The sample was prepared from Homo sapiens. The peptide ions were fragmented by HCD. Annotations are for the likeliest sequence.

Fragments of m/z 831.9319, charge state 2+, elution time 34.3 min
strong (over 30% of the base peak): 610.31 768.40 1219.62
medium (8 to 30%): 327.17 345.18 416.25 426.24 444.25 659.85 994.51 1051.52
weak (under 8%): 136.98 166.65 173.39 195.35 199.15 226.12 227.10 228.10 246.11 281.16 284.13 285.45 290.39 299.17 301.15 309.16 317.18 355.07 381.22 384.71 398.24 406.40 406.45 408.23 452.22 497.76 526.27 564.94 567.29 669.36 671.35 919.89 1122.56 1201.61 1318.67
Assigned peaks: 671.35 = y6, 768.40 = y7 +P, 994.51 = y9 +PE, 497.76 = y9^2+, 1051.52 = y10 +G, 526.27 = y10^2+, 1122.56 = y11 +A, 1219.62 = y12 +P, 610.31 = y12^2+, 1318.67 = y13 +V, 659.85 = y13^2+, 246.11 = b3 +GST, 345.18 = b4 +V, 444.25 = b5 +V, 669.36 = b8 +PAG, 1201.61 = y12-H2O, 228.10 = b3-H2O, 327.17 = b4-H2O, 426.24 = b5-H2O, 317.18 = a4, 416.25 = a5, 199.15 = internal-VV, 226.12 = internal-PQ, 227.10 = internal-PE, 284.13 = internal-GPE, 452.22 = internal-PAGPE
Likeliest peptide: GSTVVPAGPEPPPQSSR, confident
Modifications: none; Formula: C71H115N21O25; Calculated mass: 1661.8373 Da; Error: +7.2 ppm; Protein match: Rho GTPase-activating protein 17 (ARHGAP17, Q68EM7); Observed mass: 1661.849 Da